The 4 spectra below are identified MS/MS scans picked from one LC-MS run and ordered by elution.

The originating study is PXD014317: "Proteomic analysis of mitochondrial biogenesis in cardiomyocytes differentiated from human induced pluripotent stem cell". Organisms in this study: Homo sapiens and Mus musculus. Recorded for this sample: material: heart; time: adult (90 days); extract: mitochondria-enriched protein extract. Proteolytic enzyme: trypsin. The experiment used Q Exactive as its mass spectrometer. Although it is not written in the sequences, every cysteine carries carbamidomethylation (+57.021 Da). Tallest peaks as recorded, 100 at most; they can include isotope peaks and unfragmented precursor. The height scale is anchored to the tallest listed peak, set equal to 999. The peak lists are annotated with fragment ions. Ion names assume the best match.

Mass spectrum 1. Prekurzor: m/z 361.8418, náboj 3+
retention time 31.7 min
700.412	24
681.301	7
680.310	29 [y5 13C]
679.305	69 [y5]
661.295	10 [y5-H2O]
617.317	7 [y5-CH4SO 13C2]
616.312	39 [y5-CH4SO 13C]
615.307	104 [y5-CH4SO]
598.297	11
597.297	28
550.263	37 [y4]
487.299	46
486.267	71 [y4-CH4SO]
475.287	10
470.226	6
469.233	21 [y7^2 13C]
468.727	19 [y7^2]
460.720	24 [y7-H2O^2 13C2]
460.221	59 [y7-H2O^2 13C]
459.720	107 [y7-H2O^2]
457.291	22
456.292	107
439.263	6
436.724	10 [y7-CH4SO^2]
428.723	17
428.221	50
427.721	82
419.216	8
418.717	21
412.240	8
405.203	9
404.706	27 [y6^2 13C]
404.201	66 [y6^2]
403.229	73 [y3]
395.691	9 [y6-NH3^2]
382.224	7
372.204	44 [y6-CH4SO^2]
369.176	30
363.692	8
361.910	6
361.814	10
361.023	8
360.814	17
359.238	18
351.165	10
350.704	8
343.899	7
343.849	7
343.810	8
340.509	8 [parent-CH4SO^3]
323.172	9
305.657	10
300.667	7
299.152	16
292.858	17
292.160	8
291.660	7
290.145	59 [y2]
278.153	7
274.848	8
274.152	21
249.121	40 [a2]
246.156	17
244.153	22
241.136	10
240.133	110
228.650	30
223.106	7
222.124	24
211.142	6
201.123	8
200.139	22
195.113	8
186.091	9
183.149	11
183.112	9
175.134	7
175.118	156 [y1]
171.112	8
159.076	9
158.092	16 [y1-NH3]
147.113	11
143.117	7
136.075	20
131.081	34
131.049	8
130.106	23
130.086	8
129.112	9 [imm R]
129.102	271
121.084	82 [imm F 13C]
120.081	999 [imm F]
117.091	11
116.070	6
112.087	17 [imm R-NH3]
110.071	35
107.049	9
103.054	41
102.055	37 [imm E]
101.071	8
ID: FEKEM[Oxidation]IDR, 99%
Elemental formula: C46H74N12O16S
Monoisotopic mass: 1082.5066 Da
Protein's organism: Mus musculus

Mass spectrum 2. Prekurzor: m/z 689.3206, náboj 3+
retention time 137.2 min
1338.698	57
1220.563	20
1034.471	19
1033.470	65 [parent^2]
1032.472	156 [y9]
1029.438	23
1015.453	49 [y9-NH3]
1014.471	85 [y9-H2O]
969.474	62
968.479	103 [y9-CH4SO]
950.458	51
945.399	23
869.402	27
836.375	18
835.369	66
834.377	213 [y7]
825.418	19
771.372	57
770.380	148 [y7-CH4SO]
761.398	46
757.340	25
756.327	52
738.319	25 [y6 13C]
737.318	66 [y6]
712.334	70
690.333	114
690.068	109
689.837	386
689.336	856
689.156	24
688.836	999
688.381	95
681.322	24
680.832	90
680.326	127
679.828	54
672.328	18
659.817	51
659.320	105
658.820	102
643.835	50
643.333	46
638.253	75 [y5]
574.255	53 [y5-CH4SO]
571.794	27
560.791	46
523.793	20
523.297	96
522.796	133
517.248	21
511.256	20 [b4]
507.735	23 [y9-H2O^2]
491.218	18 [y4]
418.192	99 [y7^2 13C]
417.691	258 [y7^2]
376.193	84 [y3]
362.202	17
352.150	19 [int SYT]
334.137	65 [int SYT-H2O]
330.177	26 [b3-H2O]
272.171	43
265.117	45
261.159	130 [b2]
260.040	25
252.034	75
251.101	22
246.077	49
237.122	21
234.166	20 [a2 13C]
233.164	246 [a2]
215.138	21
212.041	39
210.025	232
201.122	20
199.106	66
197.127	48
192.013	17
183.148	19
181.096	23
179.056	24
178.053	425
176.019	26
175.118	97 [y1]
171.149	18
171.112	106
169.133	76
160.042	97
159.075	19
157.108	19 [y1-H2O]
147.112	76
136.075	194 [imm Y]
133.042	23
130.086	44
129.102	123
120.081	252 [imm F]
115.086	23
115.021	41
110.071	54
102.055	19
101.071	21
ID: LFSYTYSTAPTPVM[Oxidation]DNSR, 99%
Elemental formula: C91H136N22O31S
Monoisotopic mass: 2064.9463 Da

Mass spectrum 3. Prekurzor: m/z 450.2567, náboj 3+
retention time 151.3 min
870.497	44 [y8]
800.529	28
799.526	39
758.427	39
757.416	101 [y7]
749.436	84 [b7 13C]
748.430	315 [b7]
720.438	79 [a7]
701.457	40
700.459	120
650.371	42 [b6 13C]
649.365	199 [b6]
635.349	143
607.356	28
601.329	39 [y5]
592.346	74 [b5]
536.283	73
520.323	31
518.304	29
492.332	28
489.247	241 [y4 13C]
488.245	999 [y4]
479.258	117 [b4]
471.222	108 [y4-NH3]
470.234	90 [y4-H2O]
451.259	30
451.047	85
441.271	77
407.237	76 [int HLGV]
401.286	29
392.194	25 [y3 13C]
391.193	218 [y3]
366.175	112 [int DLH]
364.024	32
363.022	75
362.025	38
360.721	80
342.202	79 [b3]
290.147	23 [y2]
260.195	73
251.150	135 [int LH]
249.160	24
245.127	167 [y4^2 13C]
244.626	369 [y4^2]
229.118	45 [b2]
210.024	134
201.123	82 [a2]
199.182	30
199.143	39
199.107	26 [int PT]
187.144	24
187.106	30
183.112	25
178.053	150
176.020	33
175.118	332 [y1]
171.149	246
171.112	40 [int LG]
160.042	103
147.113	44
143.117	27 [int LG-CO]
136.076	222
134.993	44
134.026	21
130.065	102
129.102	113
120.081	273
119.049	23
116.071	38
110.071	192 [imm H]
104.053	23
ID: LDLHLGVLPTDR, 99%
Elemental formula: C60H101N17O18
Monoisotopic mass: 1347.7510 Da
Protein's organism: Mus musculus

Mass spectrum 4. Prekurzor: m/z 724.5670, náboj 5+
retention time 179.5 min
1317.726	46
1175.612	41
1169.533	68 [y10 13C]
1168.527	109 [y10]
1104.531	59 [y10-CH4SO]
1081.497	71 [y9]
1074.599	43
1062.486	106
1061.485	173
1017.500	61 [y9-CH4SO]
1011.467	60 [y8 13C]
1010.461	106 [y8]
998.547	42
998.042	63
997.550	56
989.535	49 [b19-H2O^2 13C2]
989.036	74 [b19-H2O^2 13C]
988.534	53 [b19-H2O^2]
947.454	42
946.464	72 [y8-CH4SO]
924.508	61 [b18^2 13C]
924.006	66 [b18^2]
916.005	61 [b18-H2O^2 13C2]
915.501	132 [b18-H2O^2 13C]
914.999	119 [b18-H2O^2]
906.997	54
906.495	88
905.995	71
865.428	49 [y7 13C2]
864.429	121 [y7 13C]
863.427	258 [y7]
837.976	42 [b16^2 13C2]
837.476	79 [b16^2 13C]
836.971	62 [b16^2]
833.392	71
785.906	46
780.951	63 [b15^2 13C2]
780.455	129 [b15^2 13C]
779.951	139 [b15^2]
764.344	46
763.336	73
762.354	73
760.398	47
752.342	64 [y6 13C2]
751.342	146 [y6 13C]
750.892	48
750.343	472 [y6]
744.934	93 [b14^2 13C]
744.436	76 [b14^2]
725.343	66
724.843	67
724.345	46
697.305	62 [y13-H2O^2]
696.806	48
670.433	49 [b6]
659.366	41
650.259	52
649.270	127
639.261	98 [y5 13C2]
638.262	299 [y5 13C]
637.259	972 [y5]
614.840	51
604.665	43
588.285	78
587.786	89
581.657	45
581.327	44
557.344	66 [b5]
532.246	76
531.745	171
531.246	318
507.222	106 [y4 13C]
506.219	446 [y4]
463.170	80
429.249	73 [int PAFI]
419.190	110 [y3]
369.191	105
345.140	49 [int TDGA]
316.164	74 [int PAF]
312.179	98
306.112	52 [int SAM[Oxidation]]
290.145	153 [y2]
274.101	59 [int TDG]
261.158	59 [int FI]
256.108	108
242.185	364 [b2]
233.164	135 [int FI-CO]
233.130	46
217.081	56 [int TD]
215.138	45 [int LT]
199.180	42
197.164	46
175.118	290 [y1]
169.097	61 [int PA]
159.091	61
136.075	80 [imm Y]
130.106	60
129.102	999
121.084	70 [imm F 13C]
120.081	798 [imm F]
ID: LKPAFIKPYGTVTAANSSFLTDGASAM[Oxidation]LIMSEDR, 99%
Elemental formula: C160H256N40O51S2
Monoisotopic mass: 3617.8110 Da
Protein's organism: Mus musculus